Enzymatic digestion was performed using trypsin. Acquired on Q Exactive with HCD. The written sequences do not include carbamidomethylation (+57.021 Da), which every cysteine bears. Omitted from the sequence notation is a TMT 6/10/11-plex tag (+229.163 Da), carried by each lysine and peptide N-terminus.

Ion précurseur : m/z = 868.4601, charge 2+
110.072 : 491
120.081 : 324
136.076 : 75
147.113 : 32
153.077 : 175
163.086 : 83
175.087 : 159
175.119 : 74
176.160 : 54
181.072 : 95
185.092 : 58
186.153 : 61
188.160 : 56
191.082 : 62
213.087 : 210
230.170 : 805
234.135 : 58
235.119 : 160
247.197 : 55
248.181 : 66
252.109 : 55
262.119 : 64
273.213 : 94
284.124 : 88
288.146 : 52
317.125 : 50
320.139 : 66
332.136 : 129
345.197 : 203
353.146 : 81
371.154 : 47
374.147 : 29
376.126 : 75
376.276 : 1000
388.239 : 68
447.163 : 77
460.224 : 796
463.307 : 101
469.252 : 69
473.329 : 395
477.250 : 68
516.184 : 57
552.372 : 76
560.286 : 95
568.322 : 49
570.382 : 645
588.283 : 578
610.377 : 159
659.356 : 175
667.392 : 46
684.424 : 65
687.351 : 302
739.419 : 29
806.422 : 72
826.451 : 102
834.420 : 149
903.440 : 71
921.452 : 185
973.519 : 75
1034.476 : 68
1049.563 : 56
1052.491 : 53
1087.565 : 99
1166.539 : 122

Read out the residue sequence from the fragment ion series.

The precursor, m/z 868.4601 with charge state 2+, has neutral mass 1734.906 Da.

y series, C-terminal residue first, counted from water plus a proton (19.018):
y1 376.276: +357.258 = K(+229.16)
y2 473.329: +97.053 = P
y3 570.382: +97.053 = P
y4 684.424: +114.042 = N
y? 1049.563: +365.139 = residues not identified by this step
Intact peptide (MH+) less the final y ion: 686.35 = residues not identified by this step

Reading from the N-terminal end, the b series starts at a proton (1.007):
b1 345.197: +344.190 = D with the terminal +229.16
b2 460.224: +115.027 = D
b3 588.283: +128.059 = Q
b4 687.351: +99.068 = V
b5 834.420: +147.069 = F
b6 921.452: +87.032 = S
b7 1052.491: +131.039 = M
b8 1166.539: +114.048 = N
From the last b ion to the whole peptide (MH+ - H2O): 551.36 = residues not identified by this step

The match is the peptide DDQVFSMNPPK. Its calculated mass is 1734.902 Da.

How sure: 99%
Interpreted peaks:
- y1, 376.276
- y2, 473.329
- y3, 570.382
- y4, 684.424
- y7, 1049.563
- b1, 345.197
- b2, 460.224
- b3, 588.283
- b4, 687.351
- b5, 834.420
- b6, 921.452
- b7, 1052.491
- b8, 1166.539
- y3-H2O, 552.372
- y4-NH3, 667.392
- b6-H2O, 903.440
- b7-H2O, 1034.476
- a3, 560.286
- a4, 659.356
- a5, 806.422
- F immonium, 120.081
- tag ion, 230.170